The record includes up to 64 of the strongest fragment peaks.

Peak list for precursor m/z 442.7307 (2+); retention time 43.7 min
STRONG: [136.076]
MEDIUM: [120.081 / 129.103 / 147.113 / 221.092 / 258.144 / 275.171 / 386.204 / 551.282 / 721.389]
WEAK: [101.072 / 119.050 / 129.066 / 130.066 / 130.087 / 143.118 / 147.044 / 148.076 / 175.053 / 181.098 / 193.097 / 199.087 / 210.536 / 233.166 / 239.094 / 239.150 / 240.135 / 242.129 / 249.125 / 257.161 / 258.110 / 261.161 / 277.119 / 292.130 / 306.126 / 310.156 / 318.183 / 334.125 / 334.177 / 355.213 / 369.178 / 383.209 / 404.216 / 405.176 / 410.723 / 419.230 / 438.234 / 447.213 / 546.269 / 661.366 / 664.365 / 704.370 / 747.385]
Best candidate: YGLFEQK, 99%
Molecular formula: C42H61N9O12; Calculated mass: 883.4440 Da; Precursor error: +3.3 ppm; Cleavages seen: 6 of 6; From protein: Alpha-1,4 glucan phosphorylase (glgP, Q18A78); Observed mass: 883.447 Da; Residues the ladder does not order: none
Peak identities:
101.072  imm(Q)
120.081  imm(F)
129.103  y1-H2O
130.087  y1-NH3
136.076  imm(Y)
147.113  y1
193.097  a2
221.092  b2
233.166  internal LF-CO
249.125  internal FE-CO
257.161  y2-H2O
258.110  internal EQ
258.144  y2-NH3
261.161  internal LF
275.171  y2
277.119  internal FE
318.183  internal GLF
334.177  b3
386.204  y3-H2O
404.216  y3
405.176  internal FEQ
551.282  y4
664.365  y5
704.370  y6-NH3
721.389  y6

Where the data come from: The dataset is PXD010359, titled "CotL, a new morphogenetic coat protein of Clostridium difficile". Species of origin: Clostridioides difficile 630. Sample details: strain: 630; material: spores; extract: total spore proteins, urea 8 M. Digestion of the proteins employed trypsin. How were the spectra acquired? On Q Exactive HF, using HCD.